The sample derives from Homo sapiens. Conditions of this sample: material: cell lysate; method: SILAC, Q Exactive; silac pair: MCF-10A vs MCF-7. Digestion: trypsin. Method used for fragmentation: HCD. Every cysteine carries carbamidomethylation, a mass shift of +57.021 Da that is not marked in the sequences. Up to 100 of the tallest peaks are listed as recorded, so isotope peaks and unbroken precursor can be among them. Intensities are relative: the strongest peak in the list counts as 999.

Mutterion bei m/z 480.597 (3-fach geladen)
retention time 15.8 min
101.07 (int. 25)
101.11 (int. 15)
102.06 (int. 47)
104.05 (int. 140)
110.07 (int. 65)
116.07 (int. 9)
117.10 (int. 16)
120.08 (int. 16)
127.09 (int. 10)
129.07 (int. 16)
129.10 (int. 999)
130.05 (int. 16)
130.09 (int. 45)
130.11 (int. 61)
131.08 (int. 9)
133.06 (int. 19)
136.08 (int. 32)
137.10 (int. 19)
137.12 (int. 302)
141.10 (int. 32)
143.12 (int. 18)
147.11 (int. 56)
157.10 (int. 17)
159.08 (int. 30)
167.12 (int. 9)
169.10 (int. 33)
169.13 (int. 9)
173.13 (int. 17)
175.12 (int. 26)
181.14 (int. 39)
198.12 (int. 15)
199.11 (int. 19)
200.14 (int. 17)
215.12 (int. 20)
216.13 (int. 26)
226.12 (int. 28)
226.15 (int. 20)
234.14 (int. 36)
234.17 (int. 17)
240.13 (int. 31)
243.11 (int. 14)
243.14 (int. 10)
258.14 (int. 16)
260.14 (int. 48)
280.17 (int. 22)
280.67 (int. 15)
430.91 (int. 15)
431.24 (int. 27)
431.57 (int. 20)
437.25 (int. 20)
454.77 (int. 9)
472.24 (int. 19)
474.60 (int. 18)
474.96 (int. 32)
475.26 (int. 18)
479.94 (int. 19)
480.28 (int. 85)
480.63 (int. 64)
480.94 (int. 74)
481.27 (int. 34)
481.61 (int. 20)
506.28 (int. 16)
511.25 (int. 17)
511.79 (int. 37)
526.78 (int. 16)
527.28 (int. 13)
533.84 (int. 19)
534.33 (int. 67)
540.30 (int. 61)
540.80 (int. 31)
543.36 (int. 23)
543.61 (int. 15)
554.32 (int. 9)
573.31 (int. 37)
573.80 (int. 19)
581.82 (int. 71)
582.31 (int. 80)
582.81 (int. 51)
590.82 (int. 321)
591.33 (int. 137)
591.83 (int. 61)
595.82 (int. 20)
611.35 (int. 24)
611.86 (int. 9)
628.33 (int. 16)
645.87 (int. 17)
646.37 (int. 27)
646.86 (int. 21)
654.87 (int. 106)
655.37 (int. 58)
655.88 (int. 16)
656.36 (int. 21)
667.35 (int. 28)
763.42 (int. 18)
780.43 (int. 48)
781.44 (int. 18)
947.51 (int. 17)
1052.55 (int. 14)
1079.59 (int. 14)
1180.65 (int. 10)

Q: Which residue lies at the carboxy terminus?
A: Lysine, symbol K.

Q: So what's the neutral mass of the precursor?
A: 1438.769 Da, the result of (m/z minus 1.00728) times 3.

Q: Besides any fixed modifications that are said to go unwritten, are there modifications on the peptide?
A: No modification to report.

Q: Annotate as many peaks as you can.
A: 129.10 (y1-H2O+) | 590.82 (y10++) | 104.05 (immonium M) | 591.33 (y10++ isotope) | 654.87 (y11++) | 582.31 (y10-NH3++) | 581.82 (y10-H2O++) | 130.11 (y1-H2O+ isotope) | 540.30 (y9++) | 591.83 (y10++ 2nd isotope) | 655.37 (y11++ isotope) | 147.11 (y1+) | 582.81 (y10-NH3++ isotope) | 260.14 (b2+) | 780.43 (y6+) | 130.09 (y1-NH3+) | 511.79 (y8++) | 234.14 (y2+) | 136.08 (immonium Y) | 540.80 (y9++ isotope) | 667.35 (y5+) | 646.37 (y11-H2O++ isotope) | 216.13 (y2-H2O+) | 781.44 (y6+ isotope) | 645.87 (y11-H2O++) | 511.25 (y4+) | 655.88 (y11++ 2nd isotope) | 101.11 (immonium K) | 1079.59 (y9+) | 243.11 (b2-NH3+) | 1180.65 (y10+) | 454.77 (y7++)

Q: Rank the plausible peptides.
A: MKTGNKIRYNSK
Est. probability: 0.99

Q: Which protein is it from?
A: Putative ribosomal protein eL39-like 5 (RPL39P5, Q59GN2), residues 29 to 40 (other genes whose proteins hold it: 1).